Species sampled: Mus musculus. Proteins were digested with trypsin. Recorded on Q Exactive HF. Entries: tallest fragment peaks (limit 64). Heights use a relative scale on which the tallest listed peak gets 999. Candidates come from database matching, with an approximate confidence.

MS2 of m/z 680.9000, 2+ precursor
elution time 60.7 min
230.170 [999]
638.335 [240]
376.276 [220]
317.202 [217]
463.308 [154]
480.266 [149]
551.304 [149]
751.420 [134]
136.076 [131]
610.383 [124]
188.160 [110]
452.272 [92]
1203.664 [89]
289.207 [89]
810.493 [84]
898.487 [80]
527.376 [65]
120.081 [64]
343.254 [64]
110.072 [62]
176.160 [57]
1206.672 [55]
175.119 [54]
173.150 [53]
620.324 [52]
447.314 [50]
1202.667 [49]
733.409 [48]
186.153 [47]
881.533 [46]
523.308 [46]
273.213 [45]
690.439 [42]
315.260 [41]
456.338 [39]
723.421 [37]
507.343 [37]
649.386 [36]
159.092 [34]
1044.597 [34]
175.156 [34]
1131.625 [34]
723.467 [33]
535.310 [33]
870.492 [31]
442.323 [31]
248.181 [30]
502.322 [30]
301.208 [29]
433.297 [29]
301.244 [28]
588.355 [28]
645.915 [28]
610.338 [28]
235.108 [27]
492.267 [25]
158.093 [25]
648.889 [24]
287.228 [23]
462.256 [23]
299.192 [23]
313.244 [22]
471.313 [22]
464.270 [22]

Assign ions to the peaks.
m/z 376.28: y1
m/z 463.31: y2
m/z 610.38: y3
m/z 723.47: y4
m/z 810.49: y5
m/z 881.53: y6
m/z 1044.60: y7
m/z 317.20: b1
m/z 480.27: b2
m/z 551.30: b3
m/z 638.34: b4
m/z 751.42: b5
m/z 898.49: b6
m/z 462.26: b2-H2O
m/z 620.32: b4-H2O
m/z 733.41: b5-H2O
m/z 289.21: a1
m/z 452.27: a2
m/z 523.31: a3
m/z 610.34: a4
m/z 723.42: a5
m/z 870.49: a6
m/z 235.11: int. YA
m/z 120.08: immonium F
m/z 136.08: immonium Y
m/z 230.17: tag ion

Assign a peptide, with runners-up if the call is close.
  (tmt)-SYASLFSK(tmt) (0.99)